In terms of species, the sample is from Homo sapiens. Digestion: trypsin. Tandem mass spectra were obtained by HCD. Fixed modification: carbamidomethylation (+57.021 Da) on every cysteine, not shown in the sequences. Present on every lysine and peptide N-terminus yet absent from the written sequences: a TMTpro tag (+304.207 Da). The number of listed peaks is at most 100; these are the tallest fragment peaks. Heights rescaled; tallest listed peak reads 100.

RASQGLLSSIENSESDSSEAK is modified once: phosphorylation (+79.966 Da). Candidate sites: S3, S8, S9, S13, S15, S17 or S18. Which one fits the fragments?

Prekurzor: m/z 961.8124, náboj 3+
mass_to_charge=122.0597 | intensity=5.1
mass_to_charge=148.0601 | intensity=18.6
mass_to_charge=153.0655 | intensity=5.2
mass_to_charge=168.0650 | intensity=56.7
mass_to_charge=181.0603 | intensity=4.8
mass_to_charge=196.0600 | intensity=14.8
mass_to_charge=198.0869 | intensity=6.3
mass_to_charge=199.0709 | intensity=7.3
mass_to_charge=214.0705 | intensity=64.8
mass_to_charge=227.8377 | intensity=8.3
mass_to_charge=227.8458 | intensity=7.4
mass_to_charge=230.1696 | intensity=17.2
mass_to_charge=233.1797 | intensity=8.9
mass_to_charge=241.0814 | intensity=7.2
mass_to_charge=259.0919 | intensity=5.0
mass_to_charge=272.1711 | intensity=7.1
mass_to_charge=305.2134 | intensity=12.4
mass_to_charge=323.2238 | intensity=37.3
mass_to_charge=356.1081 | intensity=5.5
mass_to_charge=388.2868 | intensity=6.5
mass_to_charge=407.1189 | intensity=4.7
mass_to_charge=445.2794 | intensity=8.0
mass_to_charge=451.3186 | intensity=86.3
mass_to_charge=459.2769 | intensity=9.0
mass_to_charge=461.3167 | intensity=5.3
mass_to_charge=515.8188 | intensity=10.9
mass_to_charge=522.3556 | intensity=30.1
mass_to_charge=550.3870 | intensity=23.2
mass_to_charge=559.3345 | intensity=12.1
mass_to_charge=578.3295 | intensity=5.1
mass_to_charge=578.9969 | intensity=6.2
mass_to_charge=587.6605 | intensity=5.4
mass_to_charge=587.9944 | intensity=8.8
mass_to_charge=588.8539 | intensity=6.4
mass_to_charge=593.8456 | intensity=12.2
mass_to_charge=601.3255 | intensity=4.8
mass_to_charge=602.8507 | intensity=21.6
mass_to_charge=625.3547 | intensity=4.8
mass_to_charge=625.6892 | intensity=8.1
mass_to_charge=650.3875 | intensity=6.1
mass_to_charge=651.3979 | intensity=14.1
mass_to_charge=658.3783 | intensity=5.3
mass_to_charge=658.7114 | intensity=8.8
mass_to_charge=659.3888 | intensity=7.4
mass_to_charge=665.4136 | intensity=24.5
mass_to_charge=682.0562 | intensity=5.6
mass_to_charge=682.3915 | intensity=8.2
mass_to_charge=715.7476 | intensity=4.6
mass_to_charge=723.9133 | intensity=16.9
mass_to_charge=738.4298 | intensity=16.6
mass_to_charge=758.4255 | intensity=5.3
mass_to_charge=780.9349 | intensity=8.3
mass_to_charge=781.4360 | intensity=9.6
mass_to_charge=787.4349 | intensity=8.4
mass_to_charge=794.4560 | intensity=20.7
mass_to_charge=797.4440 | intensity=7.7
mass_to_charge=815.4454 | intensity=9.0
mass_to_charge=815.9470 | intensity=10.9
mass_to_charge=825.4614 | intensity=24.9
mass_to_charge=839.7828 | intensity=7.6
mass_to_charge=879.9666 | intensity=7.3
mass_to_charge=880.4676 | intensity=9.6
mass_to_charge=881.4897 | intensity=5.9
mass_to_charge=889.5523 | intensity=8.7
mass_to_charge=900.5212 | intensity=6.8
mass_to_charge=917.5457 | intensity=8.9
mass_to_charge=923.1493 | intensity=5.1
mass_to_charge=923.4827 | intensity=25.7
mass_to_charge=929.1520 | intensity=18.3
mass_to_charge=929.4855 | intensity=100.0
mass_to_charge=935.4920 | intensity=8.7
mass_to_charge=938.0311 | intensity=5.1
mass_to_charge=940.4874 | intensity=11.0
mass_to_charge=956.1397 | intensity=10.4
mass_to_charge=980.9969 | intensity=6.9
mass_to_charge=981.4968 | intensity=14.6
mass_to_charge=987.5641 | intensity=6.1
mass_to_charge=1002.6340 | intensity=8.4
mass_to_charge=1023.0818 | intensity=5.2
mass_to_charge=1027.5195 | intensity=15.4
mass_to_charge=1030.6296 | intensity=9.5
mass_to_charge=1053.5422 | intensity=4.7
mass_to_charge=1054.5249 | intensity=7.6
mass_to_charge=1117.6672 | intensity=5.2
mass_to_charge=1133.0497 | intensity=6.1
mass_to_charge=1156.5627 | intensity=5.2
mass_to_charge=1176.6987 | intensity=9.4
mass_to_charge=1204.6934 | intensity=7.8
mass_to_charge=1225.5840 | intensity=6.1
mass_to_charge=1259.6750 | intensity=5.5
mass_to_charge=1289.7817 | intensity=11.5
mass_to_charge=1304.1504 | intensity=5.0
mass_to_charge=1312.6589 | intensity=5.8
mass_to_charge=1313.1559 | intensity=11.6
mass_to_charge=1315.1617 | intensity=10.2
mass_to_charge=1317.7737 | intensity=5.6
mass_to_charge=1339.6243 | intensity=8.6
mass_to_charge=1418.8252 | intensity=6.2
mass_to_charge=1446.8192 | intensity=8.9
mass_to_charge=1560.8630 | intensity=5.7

y7 at 1027.5195 and y8 at 1156.5627 can be explained by S13 but not by S15. b9^2 at 602.8507, b11^2 at 723.9133 and b11 at 1446.8192 can be matched with the modification on S13, but not with it on S9. The observation of y5 at 825.4614, y6 at 940.4874 and y7 at 1027.5195 is consistent with S13 and inconsistent with S17. RASQGLLSSIENS(ph)ESDSSEAK, with S13 as the site.

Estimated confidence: 99%
Fragment ions: 451.3186 y1, 522.3556 y2, 651.3979 y3, 738.4298 y4, 825.4614 y5, 940.4874 y6, 1027.5195 y7, 1156.5627 y8, 461.3167 b1, 917.5457 b6, 459.2769 b6^2, 1030.6296 b7, 515.8188 b7^2, 1117.6672 b8, 559.3345 b8^2, 1204.6934 b9, 602.8507 b9^2, 1317.7737 b10, 659.3888 b10^2, 1446.8192 b11, 723.9133 b11^2, 1560.8630 b12, 780.9349 b12^2, 1225.5840 y9-H3PO4, 1339.6243 y10-H3PO4, 787.4349 b5-NH3, 900.5212 b6-NH3, 593.8456 b9-H2O^2, 650.3875 b10-H2O^2, 815.4454 b13-H3PO4^2, 879.9666 b14-H3PO4^2, 923.4827 b15-H3PO4^2, 980.9969 b16-H3PO4^2, 889.5523 a6, 1002.6340 a7, 1176.6987 a9, 1289.7817 a10, 1418.8252 a11, 929.1520 precursor-H3PO4^3, 956.1397 precursor-NH3^3, 305.2134 intact tag, 781.4360 b12^2+i, 815.9470 b13-H3PO4^2+i, 880.4676 b14-H3PO4^2+i, 981.4968 b16-H3PO4^2+i